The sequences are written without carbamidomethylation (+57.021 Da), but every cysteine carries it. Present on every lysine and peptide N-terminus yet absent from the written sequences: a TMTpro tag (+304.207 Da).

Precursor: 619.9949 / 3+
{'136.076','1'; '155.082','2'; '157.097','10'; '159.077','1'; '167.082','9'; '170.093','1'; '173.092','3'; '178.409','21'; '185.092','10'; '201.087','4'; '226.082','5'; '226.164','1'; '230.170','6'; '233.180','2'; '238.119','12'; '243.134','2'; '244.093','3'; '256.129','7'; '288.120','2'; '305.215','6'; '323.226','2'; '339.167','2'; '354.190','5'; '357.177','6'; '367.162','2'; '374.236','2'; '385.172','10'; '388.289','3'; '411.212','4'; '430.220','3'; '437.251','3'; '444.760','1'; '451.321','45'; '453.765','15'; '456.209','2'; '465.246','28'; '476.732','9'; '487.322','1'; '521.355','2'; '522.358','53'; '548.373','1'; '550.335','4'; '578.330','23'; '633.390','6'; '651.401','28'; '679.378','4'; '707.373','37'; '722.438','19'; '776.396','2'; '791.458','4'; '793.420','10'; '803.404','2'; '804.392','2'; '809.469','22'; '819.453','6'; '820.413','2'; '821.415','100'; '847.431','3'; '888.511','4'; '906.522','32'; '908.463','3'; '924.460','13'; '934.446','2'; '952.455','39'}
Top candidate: CLENMPSAEAK, 99%
Mods: only the fixed ones; Theoretical neutral mass: 1856.9622 Da; Matched intensity: 88%; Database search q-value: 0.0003; Protein match: Dynactin subunit 4 (DCTN4, Q9UJW0); Position in protein: 54-64; Observed mass: 1856.963 Da; Cleavage: one end was not made by the enzyme; Order not fixed by the main ion series: none
Peak identities: 157.097 int PS-CO, 159.077 int SA, 167.082 int PS-H2O, 173.092 int AE-CO, 185.092 int PS, 201.087 int AE, 226.082 int EN-H2O, 226.164 y1²⁺, 238.119 int PSA-H2O, 243.134 int LE, 244.093 int EN, 256.129 int PSA, 288.120 int SAE, 305.215 cleaved tag, 339.167 int LEN-H2O, 357.177 int LEN, 385.172 int PSAE, 437.251 a1, 444.760 y6-H2O²⁺, 451.321 y1, 453.765 y6²⁺, 456.209 int PSAEA, 465.246 b1, 522.358 y2, 550.335 a2, 578.330 b2, 633.390 y3-H2O, 651.401 y3, 679.378 a3, 707.373 b3, 722.438 y4, 791.458 y5-H2O, 793.420 a4, 803.404 b4-H2O, 804.392 b4-NH3, 809.469 y5, 821.415 b4, 888.511 y6-H2O, 906.522 y6, 924.460 a5, 934.446 b5-H2O, 952.455 b5

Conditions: Sample organism: Homo sapiens. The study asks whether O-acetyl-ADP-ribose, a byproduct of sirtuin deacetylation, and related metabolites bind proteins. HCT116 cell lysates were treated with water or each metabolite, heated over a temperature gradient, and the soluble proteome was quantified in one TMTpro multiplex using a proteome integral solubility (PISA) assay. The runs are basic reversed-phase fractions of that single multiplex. Sample conditions: strain: HCT116; material: cell lysate; extract: soluble fraction after 48-58 °C heat gradient; multiplexed treatments: water control, O-acetyl-ADP-ribose, ADP-ribose, nicotinamide, NAD, AMP (1 mM each). Proteins were digested with trypsin. Run on Orbitrap Fusion Lumos, fragmented with HCD.